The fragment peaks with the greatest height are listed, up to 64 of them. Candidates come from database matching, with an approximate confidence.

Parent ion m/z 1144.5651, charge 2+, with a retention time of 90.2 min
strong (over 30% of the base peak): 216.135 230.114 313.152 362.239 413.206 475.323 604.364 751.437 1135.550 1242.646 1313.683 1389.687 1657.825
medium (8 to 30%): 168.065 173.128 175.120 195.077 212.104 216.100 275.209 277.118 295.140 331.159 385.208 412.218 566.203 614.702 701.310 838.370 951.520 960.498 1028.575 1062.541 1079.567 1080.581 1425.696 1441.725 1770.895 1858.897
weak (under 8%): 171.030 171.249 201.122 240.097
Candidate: QTTVSNSQQAYQEAFEISKK picked at isotope +1 - uncertain, 60%; else QTTVSNSQ[+0.9840]QAYQEAFEISKK - outside chance, 20%; else anything else - outside chance, 20%
Measured neutral mass: 2287.116 Da (M+1 peak)
Fragment ions (top candidate): 173.13 internal-TV-28; 201.12 internal-TV; 212.10 b2-18; 216.14 internal-SK; 230.11 b2; 275.21 y2; 277.12 internal-FE; 313.15 b3-18; 331.16 b3; 362.24 y3; 412.22 b4-18; 413.21 b4-17; 475.32 y4; 604.36 y5; 701.31 b7-17; 751.44 y6; 951.52 y8; 1062.54 y9-17; 1079.57 y9; 1135.55 parent-17^2; 1242.65 y10; 1313.68 y11; 1441.73 y12; 1770.90 y15

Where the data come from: Taxon: Homo sapiens. Conditions of this sample: material: colon mucosa biopsy; clinical group: rheumatoid arthritis, gastrointestinal healthy; method: label-free LC-MS/MS, Q Exactive Plus, positive DDA. Digestion protease: trypsin. Precursors were fragmented using HCD.